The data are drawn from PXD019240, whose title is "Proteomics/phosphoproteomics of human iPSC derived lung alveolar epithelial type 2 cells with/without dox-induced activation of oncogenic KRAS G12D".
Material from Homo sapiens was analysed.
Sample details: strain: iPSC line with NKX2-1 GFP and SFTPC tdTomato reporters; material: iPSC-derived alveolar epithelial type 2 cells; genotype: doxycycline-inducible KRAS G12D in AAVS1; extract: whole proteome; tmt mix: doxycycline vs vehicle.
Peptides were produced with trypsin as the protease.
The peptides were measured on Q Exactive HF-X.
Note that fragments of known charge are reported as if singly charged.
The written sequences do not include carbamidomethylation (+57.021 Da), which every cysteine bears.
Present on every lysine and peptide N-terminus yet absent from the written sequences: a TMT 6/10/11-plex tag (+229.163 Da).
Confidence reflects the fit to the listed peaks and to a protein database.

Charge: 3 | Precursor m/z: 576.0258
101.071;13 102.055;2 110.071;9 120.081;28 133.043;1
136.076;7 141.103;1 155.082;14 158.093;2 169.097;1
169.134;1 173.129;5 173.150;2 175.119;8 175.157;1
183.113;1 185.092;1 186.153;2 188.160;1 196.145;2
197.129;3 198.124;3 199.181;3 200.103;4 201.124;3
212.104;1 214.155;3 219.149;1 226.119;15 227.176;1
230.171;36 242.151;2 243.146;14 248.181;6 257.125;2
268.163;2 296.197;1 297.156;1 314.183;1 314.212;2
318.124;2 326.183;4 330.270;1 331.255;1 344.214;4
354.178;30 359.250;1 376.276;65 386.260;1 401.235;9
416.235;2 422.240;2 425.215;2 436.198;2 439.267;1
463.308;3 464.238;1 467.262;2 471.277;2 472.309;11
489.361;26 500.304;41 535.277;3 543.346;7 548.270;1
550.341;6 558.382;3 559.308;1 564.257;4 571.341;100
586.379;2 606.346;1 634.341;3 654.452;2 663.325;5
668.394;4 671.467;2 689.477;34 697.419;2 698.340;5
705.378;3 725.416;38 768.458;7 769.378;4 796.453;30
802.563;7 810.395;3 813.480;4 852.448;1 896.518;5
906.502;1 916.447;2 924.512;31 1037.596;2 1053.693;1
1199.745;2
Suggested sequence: NGVAPGAQILSIK (99%)
Error: +0.1 ppm
Explained intensity: 76%
Cleavages seen: 11 of 12
Protein match: Tripeptidyl-peptidase 2 (TPP2, P29144)
Protein positions: 283-295
Residues whose order the peaks leave open: L10-S11
Identified fragments: {"101.07": "immonium Q", "141.10": "AP-CO internal", "155.08": "PG internal", "169.10": "AP internal", "173.13": "LS-CO internal", "183.11": "LS-H2O internal", "199.18": "IL-CO internal", "200.10": "AQ internal", "201.12": "LS internal", "214.16": "QI-CO internal", "226.12": "APG internal", "227.18": "IL internal", "230.17": "tag ion", "242.15": "QI internal", "257.13": "GAQ internal", "297.16": "APGA internal", "344.21": "b1", "354.18": "PGAQ internal", "359.25": "y1-NH3", "376.28": "y1", "401.24": "b2", "467.26": "PGAQI internal", "472.31": "a3", "489.36": "y2", "500.30": "b3", "543.35": "a4", "558.38": "y3-H2O", "571.34": "b4", "668.39": "b5", "671.47": "y4-H2O", "689.48": "y4", "697.42": "a6", "725.42": "b6", "768.46": "a7", "796.45": "b7", "802.56": "y5", "896.52": "a8", "906.50": "b8-H2O", "924.51": "b8", "1037.60": "b9"}